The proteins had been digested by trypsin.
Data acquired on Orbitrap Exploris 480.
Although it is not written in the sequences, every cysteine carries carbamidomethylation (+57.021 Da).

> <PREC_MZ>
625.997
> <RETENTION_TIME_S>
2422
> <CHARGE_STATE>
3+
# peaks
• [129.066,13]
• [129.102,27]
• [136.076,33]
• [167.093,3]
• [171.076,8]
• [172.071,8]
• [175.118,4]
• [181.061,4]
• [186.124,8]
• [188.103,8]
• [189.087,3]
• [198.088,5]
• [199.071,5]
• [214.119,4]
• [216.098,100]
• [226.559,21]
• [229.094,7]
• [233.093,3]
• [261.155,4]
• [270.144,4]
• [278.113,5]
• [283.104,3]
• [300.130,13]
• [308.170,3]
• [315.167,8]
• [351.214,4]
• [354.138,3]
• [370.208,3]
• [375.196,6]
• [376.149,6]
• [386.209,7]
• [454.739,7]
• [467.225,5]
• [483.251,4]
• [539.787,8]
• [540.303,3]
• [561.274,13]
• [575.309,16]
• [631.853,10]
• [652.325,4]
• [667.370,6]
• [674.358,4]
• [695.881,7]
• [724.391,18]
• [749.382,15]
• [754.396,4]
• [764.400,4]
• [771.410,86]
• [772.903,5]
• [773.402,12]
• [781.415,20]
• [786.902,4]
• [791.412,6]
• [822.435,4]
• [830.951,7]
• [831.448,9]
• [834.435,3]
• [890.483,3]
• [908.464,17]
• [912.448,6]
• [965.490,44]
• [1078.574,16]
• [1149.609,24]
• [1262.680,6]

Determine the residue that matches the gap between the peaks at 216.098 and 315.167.
The peaks are 99.069 apart, matching valine (V) with residue mass 99.068.

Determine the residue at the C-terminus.
The residue is arginine (R).

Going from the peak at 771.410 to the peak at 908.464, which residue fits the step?
Subtraction gives 137.054, which matches the residue mass of histidine (H) (137.059).

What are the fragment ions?
129.066,int(GA)
172.071,int(NG)
175.118,y1
186.124,int(NV-CO)
188.103,a2
198.088,b2-H2O
199.071,b2-NH3
214.119,int(NV)
216.098,b2
229.094,int(NGG)
300.130,int(NGGA)
308.170,int(LGH)
315.167,b3
386.209,y8²⁺
454.739,y9²⁺
483.251,y10²⁺
539.787,y11²⁺
561.274,y6
575.309,y12²⁺
631.853,y13²⁺
667.370,y14²⁺
674.358,y7
695.881,y15²⁺
724.391,y16²⁺
771.410,y8
772.903,y17-NH3²⁺
781.415,y17²⁺
822.435,y18-NH3²⁺
830.951,y18²⁺
831.448,y18²⁺ M+1
908.464,y9
965.490,y10
1078.574,y11
1149.609,y12

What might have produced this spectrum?
TNVNGGAIALGHPIGASGNR
Est. probability: 99%

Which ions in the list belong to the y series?
y1, y6, y7, y8, y9, y10, y11, y12, y13, y14, y15, y16, y17 and y18.

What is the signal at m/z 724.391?
mz=724.391; ion=y16²⁺; description=the last 16 residues (GGAIALGHPIGASGNR), charge 2+